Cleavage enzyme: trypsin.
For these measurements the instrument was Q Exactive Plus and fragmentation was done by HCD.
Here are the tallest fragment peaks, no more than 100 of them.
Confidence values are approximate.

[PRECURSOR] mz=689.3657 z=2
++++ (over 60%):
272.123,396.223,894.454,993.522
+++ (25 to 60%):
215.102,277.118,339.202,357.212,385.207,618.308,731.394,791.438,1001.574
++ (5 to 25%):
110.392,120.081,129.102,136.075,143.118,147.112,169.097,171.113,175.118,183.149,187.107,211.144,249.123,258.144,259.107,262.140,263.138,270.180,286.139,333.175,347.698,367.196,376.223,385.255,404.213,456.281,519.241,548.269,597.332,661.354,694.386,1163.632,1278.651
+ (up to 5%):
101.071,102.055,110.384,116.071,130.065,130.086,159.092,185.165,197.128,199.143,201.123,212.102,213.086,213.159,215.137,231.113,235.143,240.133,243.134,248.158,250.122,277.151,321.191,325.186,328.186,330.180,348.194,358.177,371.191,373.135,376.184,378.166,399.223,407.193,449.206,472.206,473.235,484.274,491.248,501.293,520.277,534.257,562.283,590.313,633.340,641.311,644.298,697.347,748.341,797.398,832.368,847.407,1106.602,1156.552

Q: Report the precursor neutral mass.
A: The calculation (m/z − 1.00728) × 2 returns 1376.717 Da.

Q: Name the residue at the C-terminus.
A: Lysine, written K.

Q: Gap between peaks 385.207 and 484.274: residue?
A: Gap: 99.067 | Match: valine (V) | Residue mass: 99.068

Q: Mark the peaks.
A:
147.112: y1
262.140: y2
333.175: y3
404.213: y4
519.241: y5
618.308: y6
731.394: y7
894.454: y8
993.522: y9
1106.602: y10
1163.632: y11
1278.651: y12
215.102: b2
272.123: b3
385.207: b4
484.274: b5
129.102: y1-18
130.086: y1-17
367.196: b4-18
187.107: a2
357.212: a4
456.281: a5
143.118: int. GI-28
171.113: int. GI
185.165: int. IV-28
213.159: int. IV
235.143: int. VY-28
263.138: int. VY
270.180: int. GIV
286.139: int. DGI
328.186: int. LVD
373.135: int. DAAD
376.223: int. IVY
399.223: int. LVDA
491.248: int. YLVD
136.075: immonium Y

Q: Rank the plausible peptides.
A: VDGIVYLVDAADK
Assignment confidence: almost certain

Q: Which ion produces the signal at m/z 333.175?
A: The ion y3 accounts for m/z 333.175: the last 3 residues (ADK), charge 1+.

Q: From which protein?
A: GTP-binding protein SAR1A (AXG93_3932s1170, A0A176VJ02), residues 432 to 444.

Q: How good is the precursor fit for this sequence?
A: The calculated value is m/z 689.3666, and the resulting error is -1.4 ppm.